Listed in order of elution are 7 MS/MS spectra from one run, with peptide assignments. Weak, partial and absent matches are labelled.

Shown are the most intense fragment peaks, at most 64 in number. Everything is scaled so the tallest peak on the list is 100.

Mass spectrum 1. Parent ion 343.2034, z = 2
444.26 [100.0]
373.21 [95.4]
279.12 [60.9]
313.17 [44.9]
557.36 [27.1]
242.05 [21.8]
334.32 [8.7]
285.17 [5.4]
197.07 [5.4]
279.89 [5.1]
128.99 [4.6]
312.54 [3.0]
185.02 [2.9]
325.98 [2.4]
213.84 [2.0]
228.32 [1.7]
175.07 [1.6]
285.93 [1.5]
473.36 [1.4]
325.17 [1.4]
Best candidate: GAIAPTR
Confidence: fairly confident
Could also be: none
Calculated monoisotopic mass: 684.3919 Da
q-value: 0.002
Protein match: Tubuliform egg casing silk strands structural domain-containing protein (NPIL_571941, A0A8X6MY14)
Protein's organism: Nephila pilipes
Measured neutral mass: 684.392 Da
Residues whose order the peaks leave open: G1-A2, P5-T6
Labelled peaks:
b2: 128.99
y1: 175.07
b3: 242.05
y5 2+: 279.12
a4: 285.17
b4: 313.17
parent-H2O 2+: 334.32
y3: 373.21
y4: 444.26
y5: 557.36

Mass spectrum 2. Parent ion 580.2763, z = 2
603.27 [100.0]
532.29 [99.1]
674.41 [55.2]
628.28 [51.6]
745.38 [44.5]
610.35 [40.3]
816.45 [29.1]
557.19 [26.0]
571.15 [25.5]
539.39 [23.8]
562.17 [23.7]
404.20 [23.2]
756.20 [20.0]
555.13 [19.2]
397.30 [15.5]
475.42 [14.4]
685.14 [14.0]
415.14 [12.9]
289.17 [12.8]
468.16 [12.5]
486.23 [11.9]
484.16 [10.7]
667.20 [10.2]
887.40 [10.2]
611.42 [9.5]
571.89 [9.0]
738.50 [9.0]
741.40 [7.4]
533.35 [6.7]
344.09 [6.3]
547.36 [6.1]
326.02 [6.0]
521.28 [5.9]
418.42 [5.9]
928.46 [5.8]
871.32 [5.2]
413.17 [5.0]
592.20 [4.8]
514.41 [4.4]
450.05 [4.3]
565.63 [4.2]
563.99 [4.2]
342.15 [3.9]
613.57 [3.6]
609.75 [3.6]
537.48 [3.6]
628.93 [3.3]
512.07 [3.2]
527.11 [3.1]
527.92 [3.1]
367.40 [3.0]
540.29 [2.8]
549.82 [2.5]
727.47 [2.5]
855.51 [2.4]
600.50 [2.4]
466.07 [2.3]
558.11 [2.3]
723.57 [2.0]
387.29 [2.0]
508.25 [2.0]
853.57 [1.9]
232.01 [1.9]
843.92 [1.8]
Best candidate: no reliable match
Measured neutral mass: 1158.538 Da

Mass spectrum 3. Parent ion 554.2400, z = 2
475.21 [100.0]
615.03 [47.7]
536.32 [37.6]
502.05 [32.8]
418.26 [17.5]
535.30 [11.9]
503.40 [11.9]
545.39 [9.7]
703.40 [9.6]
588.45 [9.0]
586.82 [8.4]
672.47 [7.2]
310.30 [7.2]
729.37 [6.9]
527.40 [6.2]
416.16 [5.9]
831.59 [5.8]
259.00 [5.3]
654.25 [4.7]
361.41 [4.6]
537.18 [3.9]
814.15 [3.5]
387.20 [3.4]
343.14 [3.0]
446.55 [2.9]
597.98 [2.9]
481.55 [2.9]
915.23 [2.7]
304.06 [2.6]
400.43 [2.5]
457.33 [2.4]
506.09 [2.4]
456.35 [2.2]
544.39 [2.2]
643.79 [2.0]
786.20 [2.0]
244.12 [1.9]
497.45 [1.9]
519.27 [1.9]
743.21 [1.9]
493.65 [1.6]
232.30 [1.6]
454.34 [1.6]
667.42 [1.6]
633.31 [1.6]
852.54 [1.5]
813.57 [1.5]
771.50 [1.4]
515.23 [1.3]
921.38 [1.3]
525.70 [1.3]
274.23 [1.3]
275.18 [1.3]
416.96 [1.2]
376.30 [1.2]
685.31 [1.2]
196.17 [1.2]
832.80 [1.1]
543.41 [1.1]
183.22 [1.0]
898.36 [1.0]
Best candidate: EM[+15.9949]QDLGGGER
Confidence: confident
Could also be: none
Calculated monoisotopic mass: 1106.4662 Da
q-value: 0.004
Protein match: Desmoglein-1 (DSG1, Q02413)
Protein's organism: Homo sapiens
Measured neutral mass: 1106.465 Da
Residues whose order the peaks leave open: E1-M2, E9-R10
Labelled peaks:
y2: 304.06
y3: 361.41
b3-H2O: 387.20
y4: 418.26
y5-H2O: 457.33
y5: 475.21
b4-NH3: 503.40
parent-H2O 2+: 545.39
y6: 588.45
b6-H2O: 672.47
y7: 703.40
b7-H2O: 729.37
y8: 831.59

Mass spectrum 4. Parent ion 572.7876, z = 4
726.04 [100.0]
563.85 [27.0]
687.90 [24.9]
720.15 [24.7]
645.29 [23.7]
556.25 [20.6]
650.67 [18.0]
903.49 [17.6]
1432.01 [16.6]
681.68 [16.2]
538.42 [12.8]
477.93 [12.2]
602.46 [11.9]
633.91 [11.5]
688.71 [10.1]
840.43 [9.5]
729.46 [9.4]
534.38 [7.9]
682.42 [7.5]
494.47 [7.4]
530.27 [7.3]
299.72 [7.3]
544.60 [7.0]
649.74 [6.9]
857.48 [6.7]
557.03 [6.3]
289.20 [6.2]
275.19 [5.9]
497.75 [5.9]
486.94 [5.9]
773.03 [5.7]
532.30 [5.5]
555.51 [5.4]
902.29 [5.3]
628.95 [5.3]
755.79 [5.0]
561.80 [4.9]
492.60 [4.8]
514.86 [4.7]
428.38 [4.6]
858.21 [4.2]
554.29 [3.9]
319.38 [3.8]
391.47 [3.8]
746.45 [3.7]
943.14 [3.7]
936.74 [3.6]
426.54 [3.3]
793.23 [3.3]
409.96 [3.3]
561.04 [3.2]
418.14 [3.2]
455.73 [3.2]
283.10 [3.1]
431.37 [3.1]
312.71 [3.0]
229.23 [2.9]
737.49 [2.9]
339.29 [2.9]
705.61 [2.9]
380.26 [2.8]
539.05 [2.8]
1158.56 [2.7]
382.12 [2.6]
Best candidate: no reliable match
Measured neutral mass: 2287.121 Da

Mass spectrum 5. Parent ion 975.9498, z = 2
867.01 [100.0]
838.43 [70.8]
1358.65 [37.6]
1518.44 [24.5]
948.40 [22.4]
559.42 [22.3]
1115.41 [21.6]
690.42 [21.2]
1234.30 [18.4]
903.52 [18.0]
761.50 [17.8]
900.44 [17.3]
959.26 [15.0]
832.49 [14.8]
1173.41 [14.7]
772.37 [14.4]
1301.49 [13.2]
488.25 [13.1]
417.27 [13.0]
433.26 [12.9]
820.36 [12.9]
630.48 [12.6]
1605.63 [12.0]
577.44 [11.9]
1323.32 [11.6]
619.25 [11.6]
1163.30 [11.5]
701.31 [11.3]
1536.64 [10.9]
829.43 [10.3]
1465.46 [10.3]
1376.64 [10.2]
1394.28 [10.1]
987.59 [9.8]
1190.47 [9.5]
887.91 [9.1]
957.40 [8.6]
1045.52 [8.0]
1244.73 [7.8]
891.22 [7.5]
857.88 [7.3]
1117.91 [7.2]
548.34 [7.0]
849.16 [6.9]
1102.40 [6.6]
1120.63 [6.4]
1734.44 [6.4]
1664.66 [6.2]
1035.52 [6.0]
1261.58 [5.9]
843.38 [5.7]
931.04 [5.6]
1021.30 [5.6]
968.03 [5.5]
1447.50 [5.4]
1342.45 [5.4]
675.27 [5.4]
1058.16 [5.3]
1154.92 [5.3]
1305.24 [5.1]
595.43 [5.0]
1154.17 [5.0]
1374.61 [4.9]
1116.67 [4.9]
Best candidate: no peptide assigned
Measured neutral mass: 1949.885 Da

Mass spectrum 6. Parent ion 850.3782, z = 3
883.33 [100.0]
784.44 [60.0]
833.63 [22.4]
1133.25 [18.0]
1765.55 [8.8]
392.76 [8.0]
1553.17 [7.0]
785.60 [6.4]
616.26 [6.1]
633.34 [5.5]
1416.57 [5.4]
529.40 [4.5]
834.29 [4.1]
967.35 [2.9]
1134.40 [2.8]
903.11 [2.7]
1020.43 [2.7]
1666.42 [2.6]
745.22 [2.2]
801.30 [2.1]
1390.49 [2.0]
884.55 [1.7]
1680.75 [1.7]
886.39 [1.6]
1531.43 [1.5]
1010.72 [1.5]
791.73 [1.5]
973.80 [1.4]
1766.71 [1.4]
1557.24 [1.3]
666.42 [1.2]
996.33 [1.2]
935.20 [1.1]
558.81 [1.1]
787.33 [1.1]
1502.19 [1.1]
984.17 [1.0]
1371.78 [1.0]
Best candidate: none found
Measured neutral mass: 2548.113 Da

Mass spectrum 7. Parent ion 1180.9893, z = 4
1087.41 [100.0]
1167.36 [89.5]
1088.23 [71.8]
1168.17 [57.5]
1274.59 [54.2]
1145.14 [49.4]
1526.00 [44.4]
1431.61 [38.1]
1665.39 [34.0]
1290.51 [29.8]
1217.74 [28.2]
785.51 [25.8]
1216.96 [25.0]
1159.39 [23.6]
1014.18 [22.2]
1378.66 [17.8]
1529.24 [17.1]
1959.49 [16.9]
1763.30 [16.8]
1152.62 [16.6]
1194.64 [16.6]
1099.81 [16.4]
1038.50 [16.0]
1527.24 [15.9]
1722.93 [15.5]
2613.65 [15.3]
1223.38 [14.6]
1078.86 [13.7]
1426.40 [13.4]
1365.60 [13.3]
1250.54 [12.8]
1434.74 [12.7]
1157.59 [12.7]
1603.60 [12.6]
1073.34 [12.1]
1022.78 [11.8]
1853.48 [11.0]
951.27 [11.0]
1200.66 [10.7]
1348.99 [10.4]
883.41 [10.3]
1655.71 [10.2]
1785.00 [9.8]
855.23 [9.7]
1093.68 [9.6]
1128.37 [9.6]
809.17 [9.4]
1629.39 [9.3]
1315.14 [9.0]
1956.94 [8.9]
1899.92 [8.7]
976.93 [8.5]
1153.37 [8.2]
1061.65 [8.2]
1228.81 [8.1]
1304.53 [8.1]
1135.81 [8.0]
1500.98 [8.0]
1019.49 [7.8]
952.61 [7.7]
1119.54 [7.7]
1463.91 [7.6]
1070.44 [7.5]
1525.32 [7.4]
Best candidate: NSINC[+57.0215]PVC[+57.0215]QC[+57.0215]DGPYGMC[+57.0215]QFVC[+57.0215]PPQNC[+57.0215]QLLANNDPNC[+57.0215]QYK
Confidence: fairly confident
Could also be: none
Calculated monoisotopic mass: 4719.9249 Da
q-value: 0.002
Protein match: Spider venom protein (NPIL_275751, A0A8X6U5C5)
Protein's organism: Nephila pilipes
Measured neutral mass: 4719.928 Da
Residues whose order the peaks leave open: N1-V7, C8-Q9, C10-G15, C17-Q18, P22-A30, N32-D33, P34-K39
Labelled peaks:
b7: 785.51
y8: 1038.50
b9: 1073.34
y18 2+: 1087.41
b19 2+: 1145.14
y9: 1152.62
y19 2+: 1167.36
b20 2+: 1194.64
y20 2+: 1216.96
b21 2+: 1274.59
y21 2+: 1290.51
y23 2+: 1434.74
b15: 1722.93
b33 2+: 1956.94

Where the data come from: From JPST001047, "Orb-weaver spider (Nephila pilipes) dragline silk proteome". Sample from Nephila pilipes. Recorded for this sample: material: dragline silk. Cleaved with trypsin. MS instrument: LTQ Orbitrap. Fragment tolerance: 0.5 m/z.